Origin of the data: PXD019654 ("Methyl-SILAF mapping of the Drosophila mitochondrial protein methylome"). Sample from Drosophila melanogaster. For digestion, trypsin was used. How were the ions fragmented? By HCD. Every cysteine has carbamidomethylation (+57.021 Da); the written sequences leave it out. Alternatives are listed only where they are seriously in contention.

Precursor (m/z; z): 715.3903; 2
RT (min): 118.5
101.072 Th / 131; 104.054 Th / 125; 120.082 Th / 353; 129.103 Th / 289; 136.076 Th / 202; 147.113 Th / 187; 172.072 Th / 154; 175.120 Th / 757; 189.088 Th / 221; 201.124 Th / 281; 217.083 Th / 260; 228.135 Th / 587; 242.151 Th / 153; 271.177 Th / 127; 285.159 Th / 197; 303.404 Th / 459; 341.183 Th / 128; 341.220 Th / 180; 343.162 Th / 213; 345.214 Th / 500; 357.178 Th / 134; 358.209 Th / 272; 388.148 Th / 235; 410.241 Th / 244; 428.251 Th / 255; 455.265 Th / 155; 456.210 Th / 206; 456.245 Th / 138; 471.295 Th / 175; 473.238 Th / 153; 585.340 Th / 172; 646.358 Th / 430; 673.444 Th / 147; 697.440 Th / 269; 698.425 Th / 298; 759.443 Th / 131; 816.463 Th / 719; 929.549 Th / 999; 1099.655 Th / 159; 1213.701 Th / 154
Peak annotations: 147.113 [y1 +K] | 345.214 [y3 +PT] | 646.358 [y6 +GPF] | 759.443 [y7 +L] | 816.463 [y8 +G] | 929.549 [y9 +L] | 1099.655 [y11 +GI] | 1213.701 [y12 +N] | 217.083 [b2 +SE] | 388.148 [b4 +NG] | 129.103 [y1-H2O] | 189.088 [a2] | 228.135 [internal-GLG] | 285.159 [internal-NGI] | 341.220 [internal-GILG] | 120.082 [imm. F]
Best candidate: SENGILGLGPFPTK (99%)
Mods: none
Chemical formula: C65H104N16O20
Monoisotopic mass: 1428.7613 Da
Precursor mass error: +3.3 ppm
Intensity explained: 51%
Neutral mass: 1428.766 Da
Stretches of unproven order: S1-E2, G9-F11, P12-T13